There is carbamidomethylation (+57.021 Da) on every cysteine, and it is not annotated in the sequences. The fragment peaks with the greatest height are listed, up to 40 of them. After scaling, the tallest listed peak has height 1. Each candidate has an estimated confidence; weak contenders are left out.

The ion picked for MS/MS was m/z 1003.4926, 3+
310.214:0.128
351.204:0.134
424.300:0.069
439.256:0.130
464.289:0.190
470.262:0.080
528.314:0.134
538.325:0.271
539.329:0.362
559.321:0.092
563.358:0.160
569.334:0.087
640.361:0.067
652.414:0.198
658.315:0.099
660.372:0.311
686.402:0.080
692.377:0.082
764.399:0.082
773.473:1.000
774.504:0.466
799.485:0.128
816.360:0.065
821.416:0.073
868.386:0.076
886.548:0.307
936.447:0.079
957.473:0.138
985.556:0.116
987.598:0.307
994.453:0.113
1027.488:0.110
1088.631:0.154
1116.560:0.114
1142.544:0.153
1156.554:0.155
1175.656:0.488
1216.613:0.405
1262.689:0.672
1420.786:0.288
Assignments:
559.32  y(5)
660.37  y(6) +T
886.55  y(8) +IL
987.60  y(9) +T
1088.63  y(10) +T
1175.66  y(11) +S
1262.69  y(12) +S
1420.79  y(14) +GT
470.26  b(4)
569.33  b(5) +V
640.36  b(6) +A
Matches:
* LVQEVASTSDEWAGDGTSSTTILTAEIAR	high, 90%
Mods: none
Calculated monoisotopic mass: 3007.4622 Da
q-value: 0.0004
Precursor neutral mass: 3007.456 Da

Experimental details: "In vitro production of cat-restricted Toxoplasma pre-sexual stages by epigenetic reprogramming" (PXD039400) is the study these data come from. Organisms in this study: Homo sapiens and Toxoplasma gondii RH. Conditions of this sample: strain: RH AP2XII-1 mAID / AP2XI-2 mAID; material: infected human foreskin fibroblast cells; genotype: AP2XII-1 and AP2XI-2 conditional double knockdown (auxin-inducible degron); treatment: indole-3-acetic acid (AP2 depletion); time: 48 h; medium: DMEM with 10% fetal bovine serum. Digest: trypsin. Acquired on Q Exactive HF.